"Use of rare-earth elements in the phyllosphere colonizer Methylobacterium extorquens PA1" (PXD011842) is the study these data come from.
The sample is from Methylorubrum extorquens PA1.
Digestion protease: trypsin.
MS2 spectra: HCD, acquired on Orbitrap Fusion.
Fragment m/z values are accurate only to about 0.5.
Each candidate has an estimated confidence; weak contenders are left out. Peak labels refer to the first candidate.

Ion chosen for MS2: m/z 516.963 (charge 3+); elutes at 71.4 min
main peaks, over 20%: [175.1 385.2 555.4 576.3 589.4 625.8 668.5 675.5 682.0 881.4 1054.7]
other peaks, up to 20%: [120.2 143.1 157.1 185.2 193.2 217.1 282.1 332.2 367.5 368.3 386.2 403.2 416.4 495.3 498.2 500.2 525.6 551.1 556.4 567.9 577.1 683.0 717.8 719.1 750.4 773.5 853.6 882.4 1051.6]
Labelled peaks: y1 +R 175.1 | y3 +PL 385.2 | y3++ 193.2 | y5 +GL 555.4 | y6 +I 668.5 | y10 1054.7 | b4 495.3 | b7 +PTG 750.4 | b8 +M 881.4 | b10 +IG 1051.6 | y1-H2O 157.1 | y3-NH3 368.3 | a2 217.1 | y4 or b9++ 498.2 | y3 isotope 386.2 | y5 isotope 556.4 | b8 isotope 882.4
Candidate peptides:
* MLLHPTGMIGLPLR (confidence 0.99)
Mods: none
Chemical formula: C70H121N19O16S2
Calculated mass: 1547.8680 Da
Matched intensity: 52%
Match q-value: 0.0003
Precursor neutral mass: 1547.867 Da